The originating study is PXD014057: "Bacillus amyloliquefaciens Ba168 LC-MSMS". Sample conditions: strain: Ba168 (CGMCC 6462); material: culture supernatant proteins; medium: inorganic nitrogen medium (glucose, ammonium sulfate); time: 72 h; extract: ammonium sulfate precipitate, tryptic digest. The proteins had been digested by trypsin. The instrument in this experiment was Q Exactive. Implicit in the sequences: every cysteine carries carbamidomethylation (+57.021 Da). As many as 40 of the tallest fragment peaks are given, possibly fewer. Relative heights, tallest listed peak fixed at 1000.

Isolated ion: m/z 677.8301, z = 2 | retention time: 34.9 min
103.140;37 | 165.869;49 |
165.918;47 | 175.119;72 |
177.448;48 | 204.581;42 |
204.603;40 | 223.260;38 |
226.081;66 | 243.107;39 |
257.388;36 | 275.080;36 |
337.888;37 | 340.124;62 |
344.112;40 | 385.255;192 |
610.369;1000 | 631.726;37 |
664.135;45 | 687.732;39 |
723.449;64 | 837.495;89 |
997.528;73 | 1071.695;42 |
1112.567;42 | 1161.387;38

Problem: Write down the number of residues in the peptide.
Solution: 11 amino acid residues.

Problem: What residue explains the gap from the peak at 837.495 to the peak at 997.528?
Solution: The match is cysteine (C) with carbamidomethylation: gap 160.033, residue mass 160.031.

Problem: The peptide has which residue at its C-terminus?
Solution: Arginine, symbol R.

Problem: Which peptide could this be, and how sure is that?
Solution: ENNCNIPQPIR (near certain, 99%)

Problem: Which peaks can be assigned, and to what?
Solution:
175.119 → y_1
385.255 → y_3
610.369 → y_5
723.449 → y_6
837.495 → y_7
997.528 → y_8
226.081 → b_2-H2O
340.124 → b_3-H2O
275.080 → NC internal

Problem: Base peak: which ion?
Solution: The ion at m/z 610.369 is y_5, corresponding to the last 5 residues (PQPIR), charge 1+.

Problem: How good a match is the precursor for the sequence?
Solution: Compared with the calculated m/z (677.8302), the error amounts to -0.2 ppm.